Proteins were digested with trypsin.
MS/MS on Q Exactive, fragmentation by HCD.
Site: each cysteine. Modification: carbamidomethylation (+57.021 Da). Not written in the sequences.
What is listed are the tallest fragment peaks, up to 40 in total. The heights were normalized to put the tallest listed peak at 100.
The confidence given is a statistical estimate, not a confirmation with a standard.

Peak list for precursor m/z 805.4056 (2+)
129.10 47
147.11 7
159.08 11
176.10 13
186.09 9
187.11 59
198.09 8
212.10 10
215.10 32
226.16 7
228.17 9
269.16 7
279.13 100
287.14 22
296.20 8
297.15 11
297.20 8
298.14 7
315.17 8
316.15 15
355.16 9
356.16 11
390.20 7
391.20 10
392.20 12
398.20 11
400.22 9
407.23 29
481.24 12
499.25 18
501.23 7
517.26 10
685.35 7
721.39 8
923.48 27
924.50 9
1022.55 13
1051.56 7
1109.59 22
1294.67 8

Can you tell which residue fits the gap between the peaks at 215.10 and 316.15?
With a residue mass of 101.05, threonine (T) matches the gap of 101.05.

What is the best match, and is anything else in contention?
DVTGQSVTTGGTVKPY - 99%

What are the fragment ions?
159.08,int TG
186.09,int GQ
187.11,a2
215.10,b2
226.16,int KP
228.17,int VK
279.13,y2
287.14,int TGQ
297.15,int QSV-H2O
298.14,b3-H2O
315.17,int QSV
316.15,b3
355.16,b4-H2O
390.20,y3-NH3
407.23,y3
501.23,b5
721.39,y7
923.48,y9
1022.55,y10
1109.59,y11
1294.67,y13

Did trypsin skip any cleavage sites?
Zero.

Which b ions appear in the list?
b2, b3 and b5.

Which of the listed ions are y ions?
y2, y3, y7, y9, y10, y11 and y13.

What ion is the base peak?
That's y2 at m/z 279.13, in other words the last 2 residues (PY), charge 1+.